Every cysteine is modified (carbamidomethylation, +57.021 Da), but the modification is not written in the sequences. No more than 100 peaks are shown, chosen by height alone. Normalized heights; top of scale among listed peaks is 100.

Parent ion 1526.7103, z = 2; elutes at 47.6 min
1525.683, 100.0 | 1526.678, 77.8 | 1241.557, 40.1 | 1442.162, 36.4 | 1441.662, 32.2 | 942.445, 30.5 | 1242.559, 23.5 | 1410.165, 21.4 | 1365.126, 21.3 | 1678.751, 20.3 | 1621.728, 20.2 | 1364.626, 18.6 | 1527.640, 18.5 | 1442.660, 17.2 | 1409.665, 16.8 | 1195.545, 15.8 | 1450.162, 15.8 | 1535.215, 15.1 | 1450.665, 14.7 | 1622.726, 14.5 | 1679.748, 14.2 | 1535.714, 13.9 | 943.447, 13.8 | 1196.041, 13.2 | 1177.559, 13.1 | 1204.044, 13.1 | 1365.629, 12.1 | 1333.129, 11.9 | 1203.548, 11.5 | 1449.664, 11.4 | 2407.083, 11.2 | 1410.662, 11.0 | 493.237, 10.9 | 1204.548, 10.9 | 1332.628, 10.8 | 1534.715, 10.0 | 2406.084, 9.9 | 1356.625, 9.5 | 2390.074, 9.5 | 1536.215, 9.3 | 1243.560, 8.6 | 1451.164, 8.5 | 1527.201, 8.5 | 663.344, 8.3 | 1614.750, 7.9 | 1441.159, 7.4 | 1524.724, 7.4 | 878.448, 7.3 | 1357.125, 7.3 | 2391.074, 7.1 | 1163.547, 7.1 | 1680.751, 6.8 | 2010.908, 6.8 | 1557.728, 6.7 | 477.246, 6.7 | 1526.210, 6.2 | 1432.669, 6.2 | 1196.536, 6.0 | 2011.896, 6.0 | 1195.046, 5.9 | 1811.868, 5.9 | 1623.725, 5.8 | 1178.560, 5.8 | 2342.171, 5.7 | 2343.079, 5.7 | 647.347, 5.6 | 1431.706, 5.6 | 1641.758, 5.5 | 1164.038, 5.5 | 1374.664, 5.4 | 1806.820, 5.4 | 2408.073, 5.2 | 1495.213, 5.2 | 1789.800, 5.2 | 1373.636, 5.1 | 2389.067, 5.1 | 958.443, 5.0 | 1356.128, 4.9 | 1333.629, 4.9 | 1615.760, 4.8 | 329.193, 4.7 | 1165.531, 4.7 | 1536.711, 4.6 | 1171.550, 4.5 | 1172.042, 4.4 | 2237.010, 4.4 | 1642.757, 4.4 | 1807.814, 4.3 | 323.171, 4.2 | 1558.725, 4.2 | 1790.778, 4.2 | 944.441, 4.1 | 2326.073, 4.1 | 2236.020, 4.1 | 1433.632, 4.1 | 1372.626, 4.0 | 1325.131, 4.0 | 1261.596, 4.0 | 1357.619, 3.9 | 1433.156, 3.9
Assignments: 329.193 y3 +GPR, 942.445 y10, 1241.557 y13 +P(ox)GE, 1621.728 y17, 1678.751 y18 +G, 1806.820 y19 +Q, 2010.908 y21 +GF, 2236.020 y23 +PQ, 2390.074 y25 +PG, 1195.545 y25++, 1364.626 y29++, 1441.662 y31++ +PG, 663.344 b8, 1374.664 b15, 1431.706 b16 +G, 1811.868 b20, 1789.800 y19-NH3, 1356.128 y29-NH3++, 1432.669 y31-H2O++, 323.171 int. APGP, 493.237 int. PGPP(ox)GA, 943.447 y10 isotope, 1196.041 y25++ isotope, 1196.536 y25++ 2nd isotope, 1242.559 y13 isotope, 1243.560 y13 2nd isotope, 1356.625 y29-NH3++ isotope, 1357.125 y29-NH3++ 2nd isotope, 1357.619 y29-NH3++ 3rd isotope, 1365.126 y29++ isotope, 1365.629 y29++ 2nd isotope, 1442.162 y31++ isotope, 1442.660 y31++ 2nd isotope, 1622.726 y17 isotope, 1623.725 y17 2nd isotope, 1679.748 y18 isotope, 1680.751 y18 2nd isotope, 1807.814 y19 isotope, 2011.896 y21 isotope, 2237.010 y23 isotope, 2391.074 y25 isotope
Suggested sequence: GLPGPP(ox)GAPGPQGFQGPPGEP(ox)GEP(ox)GASGPMGPR (toss-up, 55%); alternatively GLP(ox)GPPGAPGPQGFQGPPGEP(ox)GEP(ox)GASGPMGPR (long shot, 10%)

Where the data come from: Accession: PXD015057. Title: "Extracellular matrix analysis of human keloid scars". The sample was sourced from Homo sapiens. Recorded for this sample: material: dermis (de-epithelialized skin); extract: 4 M guanidine hydrochloride (integral ECM fraction). Peptides were generated by digestion with trypsin. Acquisition instrument: Q Exactive.